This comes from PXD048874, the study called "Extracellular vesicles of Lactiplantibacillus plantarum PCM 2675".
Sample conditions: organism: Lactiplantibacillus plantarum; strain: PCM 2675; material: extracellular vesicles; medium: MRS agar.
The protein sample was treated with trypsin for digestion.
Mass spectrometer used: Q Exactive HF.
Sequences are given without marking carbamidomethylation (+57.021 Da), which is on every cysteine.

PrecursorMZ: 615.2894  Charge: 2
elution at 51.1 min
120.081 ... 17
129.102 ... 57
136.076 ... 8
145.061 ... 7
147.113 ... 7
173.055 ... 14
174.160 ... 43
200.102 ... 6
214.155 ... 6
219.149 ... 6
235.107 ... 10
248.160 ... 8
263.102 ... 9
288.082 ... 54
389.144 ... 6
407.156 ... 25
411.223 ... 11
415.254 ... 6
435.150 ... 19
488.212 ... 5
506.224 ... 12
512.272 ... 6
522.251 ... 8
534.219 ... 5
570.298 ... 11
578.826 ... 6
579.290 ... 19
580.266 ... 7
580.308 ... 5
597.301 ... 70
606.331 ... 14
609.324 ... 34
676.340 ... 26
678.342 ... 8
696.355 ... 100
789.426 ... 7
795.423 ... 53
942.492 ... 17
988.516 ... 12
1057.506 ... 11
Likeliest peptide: N[Deamidated]GDFVSPTYTK (prob. 0.98)
Calculated monoisotopic mass: 1228.5612 Da
Intensity explained: 64%
Bonds covered: 9 of 10
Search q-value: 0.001
Precursor neutral mass: 1228.564 Da
Fragment annotation: y1 (147.113), y2 (248.160), y3 (411.223), y4 (512.272), y5 (609.324), y6 (696.355), y7 (795.423), y8 (942.492), b2 (173.055), b3 (288.082), b4 (435.150), b5 (534.219), y1-18 (129.102), y6-18 (678.342), a2 (145.061), a4 (407.156), a5 (506.224), internal DF-28 (235.107), internal DF (263.102), imm. F (120.081), imm. Y (136.076)